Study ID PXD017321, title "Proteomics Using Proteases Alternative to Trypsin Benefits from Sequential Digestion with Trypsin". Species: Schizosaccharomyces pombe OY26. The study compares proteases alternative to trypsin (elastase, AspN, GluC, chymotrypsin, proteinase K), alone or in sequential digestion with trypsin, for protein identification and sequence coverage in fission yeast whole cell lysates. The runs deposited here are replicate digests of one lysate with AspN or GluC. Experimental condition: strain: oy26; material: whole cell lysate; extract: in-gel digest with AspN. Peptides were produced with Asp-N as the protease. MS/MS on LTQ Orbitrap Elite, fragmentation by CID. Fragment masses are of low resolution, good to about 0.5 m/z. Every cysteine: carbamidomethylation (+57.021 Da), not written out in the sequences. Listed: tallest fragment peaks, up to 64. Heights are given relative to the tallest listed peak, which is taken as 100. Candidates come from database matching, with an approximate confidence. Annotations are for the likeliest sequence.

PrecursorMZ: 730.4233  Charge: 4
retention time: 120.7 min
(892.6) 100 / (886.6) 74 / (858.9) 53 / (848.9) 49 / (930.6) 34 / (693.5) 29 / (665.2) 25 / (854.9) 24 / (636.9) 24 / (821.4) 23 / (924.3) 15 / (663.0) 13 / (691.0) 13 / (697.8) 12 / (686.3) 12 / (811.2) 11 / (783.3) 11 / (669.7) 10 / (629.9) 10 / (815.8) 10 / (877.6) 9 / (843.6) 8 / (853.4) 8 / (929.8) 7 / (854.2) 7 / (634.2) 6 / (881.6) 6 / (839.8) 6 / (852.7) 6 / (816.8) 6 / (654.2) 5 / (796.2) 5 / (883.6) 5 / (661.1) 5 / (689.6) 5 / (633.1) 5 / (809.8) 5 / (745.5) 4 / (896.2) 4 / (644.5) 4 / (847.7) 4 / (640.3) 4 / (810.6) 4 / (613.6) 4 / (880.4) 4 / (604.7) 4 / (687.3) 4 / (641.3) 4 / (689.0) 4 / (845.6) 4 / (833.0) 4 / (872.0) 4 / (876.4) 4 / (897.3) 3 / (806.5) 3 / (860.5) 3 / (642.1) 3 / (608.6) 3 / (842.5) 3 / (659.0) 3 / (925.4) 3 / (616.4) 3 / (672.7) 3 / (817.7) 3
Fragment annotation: b15²⁺ at 811.2, b19³⁺ at 669.7, b25³⁺ at 892.6
Hits:
- DDVDKVIALALSHSRIGSKNNLLITIL - very high, 98%
Molecular formula: C129H224N36O40; Calculated monoisotopic mass: 2917.6601 Da; Error: +1.4 ppm; Matched intensity: 16%; Cleavages seen: 3 of 26; Protein: Acetyl-CoA carboxylase (cut6, P78820); Protein positions: 970-996; Measured neutral mass: 2917.664 Da; Residues the ladder does not order: D1-R15, I16-K19, N20-T25